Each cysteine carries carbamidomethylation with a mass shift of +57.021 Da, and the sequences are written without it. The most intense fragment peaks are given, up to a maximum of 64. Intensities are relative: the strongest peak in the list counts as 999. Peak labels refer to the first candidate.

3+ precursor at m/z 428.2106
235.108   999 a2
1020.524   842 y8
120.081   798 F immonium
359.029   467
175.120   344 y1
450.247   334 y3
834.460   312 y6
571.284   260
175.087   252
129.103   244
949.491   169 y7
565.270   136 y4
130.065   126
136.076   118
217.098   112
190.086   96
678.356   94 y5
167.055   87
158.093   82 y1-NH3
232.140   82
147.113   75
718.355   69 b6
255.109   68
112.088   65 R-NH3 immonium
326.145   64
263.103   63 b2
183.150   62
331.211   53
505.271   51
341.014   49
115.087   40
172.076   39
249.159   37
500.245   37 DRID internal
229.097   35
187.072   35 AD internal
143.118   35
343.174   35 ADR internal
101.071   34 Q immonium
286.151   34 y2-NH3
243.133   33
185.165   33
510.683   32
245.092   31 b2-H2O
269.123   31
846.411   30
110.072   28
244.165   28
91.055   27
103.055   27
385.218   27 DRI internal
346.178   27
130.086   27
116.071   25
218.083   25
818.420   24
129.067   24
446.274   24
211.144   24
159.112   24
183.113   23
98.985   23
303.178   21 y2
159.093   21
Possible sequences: {"DFADRIDFQR": 0.99}
Precursor error: -0.2 ppm
Share of listed intensity explained: 60%
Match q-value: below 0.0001
Observed mass: 1281.610 Da

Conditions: The sample was sourced from Verticillium dahliae JR2. Sample details: strain: JR2; material: mycelium; medium: potato dextrose medium; time: 72 h growth; extract: GFP-Trap affinity pull-down. Peptides were generated by digestion with trypsin. MS used: Q Exactive HF. Peaks come from MaxQuant's processed lists, in which most multiply charged fragments are given as 1+.